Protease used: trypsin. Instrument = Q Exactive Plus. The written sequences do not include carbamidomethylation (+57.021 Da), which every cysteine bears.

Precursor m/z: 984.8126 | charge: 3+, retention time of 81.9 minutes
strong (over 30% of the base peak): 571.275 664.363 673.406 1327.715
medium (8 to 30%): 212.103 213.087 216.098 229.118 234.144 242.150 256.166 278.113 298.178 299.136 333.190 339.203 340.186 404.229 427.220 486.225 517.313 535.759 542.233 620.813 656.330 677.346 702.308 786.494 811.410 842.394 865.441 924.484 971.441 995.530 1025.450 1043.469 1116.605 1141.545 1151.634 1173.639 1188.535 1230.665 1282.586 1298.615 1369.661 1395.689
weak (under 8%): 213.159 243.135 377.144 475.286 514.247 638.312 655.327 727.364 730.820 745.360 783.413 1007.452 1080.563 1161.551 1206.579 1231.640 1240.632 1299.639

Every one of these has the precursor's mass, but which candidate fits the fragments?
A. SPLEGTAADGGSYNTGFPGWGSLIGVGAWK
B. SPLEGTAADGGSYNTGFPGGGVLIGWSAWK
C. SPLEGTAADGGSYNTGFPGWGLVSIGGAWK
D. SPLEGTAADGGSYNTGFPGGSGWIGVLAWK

Candidate D.

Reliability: 99%
Explained peaks: int. PGG at 212.103, int. VL at 213.159, int. NT at 216.098, int. LE at 243.135, int. YN at 278.113, b3 at 298.178, int. PGGS at 299.136, y2 at 333.190, int. PLE at 340.186, y3 at 404.229, b4 at 427.220, y4 at 517.313, int. PGGSGW at 542.233, b7-H2O at 638.312, b7 at 656.330, y13^2 at 664.363, y6 at 673.406, b8 at 727.364, y7 at 786.494, b9 at 842.394, y17-NH3^2 at 865.441, b12-H2O at 1025.450, b12 at 1043.469, y10 at 1116.605, y11 at 1173.639, b13-H2O at 1188.535, y12 at 1230.665, y13 at 1327.715